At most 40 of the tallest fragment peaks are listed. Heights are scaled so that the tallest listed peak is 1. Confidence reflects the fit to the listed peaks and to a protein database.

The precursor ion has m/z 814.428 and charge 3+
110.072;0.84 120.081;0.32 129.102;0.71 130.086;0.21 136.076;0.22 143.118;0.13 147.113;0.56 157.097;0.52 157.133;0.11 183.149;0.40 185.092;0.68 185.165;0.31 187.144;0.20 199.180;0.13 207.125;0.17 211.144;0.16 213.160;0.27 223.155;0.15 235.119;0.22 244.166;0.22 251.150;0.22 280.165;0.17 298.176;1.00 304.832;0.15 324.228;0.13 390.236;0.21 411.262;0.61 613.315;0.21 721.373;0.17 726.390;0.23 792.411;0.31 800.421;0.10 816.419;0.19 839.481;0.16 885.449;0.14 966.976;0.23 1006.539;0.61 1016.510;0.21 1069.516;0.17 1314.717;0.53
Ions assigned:
- 110.07: imm H
- 120.08: imm F
- 129.10: y1-H2O
- 130.09: y1-NH3
- 136.08: imm Y
- 147.11: y1
- 157.10: a2
- 183.15: internal-PI-CO
- 185.09: b2
- 185.17: internal-LV-CO
- 207.13: internal-PH-CO
- 211.14: internal-PI
- 213.16: internal-LV
- 235.12: internal-PH
- 280.17: b3-H2O
- 298.18: b3
- 324.23: internal-PIL
- 390.24: y4
- 411.26: b4
- 1314.72: y12
ID: SPILVYGHMEPHMIVSFLGSVK, probability 90%
Mods: none
Formula: C113H177N27O29S2
Bonds covered: 6 of 21
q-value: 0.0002
Species: Bacillus subtilis
Observed mass: 2440.262 Da
Order not fixed by the main ion series: S1-P2, V5-E10, P11-L18, G19-V21

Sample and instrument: Origin (species): Bacillus subtilis subsp. subtilis str. 168. B. subtilis 168 cells crosslinked in cell with DSSO or untreated, lysed, native size-exclusion co-fractionation, trypsin digestion, C18 cleanup; label-free LC-MS/MS on Q Exactive HF with Ultimate 3000, 90 min gradient; MaxQuant peak lists. Conditions of this sample: strain: 168. The peptides come from proteins digested with trypsin.